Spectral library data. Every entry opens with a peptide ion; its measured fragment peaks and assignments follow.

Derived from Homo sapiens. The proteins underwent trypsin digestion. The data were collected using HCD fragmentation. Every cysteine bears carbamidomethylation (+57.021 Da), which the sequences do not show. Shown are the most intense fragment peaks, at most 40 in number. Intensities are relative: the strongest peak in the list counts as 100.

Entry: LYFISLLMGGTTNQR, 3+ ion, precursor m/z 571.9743
120.0814 6 Imm-F
136.0764 18 Imm-Y
189.0699 4 internal-MG
201.1238 4 internal-IS
233.1657 6 internal-FI-CO
249.1607 44 a2
261.1606 5 internal-FI
277.1555 23 b2
296.1982 6 internal-ISL-H2O
310.1629 4 y5 2+
314.2091 7 internal-ISL
358.1791 16 y7-H2O 2+
417.2218 13 y3
423.7007 7 y8-H2O 2+
424.2281 12 b3
432.7054 13 y8 2+
443.2668 6
459.2631 8
461.2767 5 internal-FISL
493.2466 4
518.2703 22 y4
537.3101 5 b4
574.3693 6
606.3298 18 b5-H2O
619.3188 11 y5
624.3417 9 b5
676.3394 28 y6
709.4317 5 a6
710.3708 6 y13-H2O 2+
715.3494 22 y7-H2O
719.4139 17 b6-H2O
733.3614 100 y7
737.4286 22 b6
832.4976 4 b7-H2O
833.4997 4 b7-H2O iso1
846.3918 16 y8-H2O
850.5135 11 b7
864.4021 34 y8
959.4769 5 y9-H2O
977.4834 6 y9
Match probability: 99%